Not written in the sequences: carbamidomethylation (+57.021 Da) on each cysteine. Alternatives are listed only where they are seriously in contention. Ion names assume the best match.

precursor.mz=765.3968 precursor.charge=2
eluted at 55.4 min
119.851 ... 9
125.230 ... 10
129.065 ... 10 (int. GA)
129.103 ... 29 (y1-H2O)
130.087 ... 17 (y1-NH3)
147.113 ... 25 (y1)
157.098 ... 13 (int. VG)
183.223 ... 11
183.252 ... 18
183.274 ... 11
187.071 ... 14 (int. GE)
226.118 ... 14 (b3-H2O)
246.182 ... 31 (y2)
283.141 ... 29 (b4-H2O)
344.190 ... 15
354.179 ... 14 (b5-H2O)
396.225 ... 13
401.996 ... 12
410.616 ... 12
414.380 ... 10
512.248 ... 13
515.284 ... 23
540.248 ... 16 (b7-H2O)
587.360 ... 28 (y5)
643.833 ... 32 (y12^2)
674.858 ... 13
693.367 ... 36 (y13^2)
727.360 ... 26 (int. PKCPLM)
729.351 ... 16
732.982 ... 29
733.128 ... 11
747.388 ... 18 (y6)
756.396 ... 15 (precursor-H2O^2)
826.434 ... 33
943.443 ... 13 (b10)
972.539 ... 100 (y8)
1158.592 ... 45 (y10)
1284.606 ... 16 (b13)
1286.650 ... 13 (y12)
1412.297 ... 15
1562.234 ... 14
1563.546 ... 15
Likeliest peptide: GSVGAGEPKCPLMVK (0.99)
Measured neutral mass: 1528.779 Da
Order taken from the database: G1-S2, G4-A5, G6-E7, P8-K9, P11-M13

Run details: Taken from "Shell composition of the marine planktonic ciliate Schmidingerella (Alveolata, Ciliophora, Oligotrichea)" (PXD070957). Conditions of this sample: organism: Schmidingerella; strain: SPMC 176; material: shells; medium: artificial seawater with f/2 medium, fed Heterocapsa triquetra and Isochrysis galbana; extract: proteinase K then trypsin digest. Proteins were proteolysed with trypsin. Fragmentation was carried out by HCD, with Q Exactive as the instrument.